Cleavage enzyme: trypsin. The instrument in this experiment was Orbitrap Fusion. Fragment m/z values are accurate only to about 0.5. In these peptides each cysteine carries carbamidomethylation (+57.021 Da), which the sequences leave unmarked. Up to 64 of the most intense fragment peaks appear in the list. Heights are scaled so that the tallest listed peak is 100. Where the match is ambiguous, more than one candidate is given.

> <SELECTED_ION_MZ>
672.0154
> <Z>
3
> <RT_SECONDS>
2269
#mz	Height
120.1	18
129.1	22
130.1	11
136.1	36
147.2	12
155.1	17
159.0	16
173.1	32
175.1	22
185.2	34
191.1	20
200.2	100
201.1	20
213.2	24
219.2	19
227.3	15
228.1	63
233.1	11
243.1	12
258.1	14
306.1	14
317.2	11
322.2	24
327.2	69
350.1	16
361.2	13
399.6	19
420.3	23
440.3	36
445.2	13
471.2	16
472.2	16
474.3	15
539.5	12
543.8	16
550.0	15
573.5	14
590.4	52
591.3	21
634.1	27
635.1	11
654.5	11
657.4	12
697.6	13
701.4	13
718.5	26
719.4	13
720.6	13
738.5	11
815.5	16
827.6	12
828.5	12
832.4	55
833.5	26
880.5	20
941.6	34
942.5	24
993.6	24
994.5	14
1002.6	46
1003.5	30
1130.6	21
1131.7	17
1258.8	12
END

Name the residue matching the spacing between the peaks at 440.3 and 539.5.
Delta = 99.2; match: valine (V) (residue mass 99.1).

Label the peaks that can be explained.
175.1	y1 +R
306.1	y2 +M
420.3	y3 +N
590.4	y5 +GL
718.5	y6 +Q
832.4	y7 +N
1002.6	y9 +GL
1130.6	y10 +Q
1258.8	y12 +GA
738.5	y14²⁺ +GC
228.1	b2 +NI
327.2	b3 +V
440.3	b4 +I
539.5	b5 +V
200.2	a2
591.3	y5 iso1
719.4	y6 iso1
833.5	y7 iso1
1003.5	y9 iso1
1131.7	y10 iso1

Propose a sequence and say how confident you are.
* NIVIVGCGAQGLNQGLNMR: confident, 99%

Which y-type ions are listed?
y1, y2, y3, y5, y6, y7, y9, y10, y12 and y14.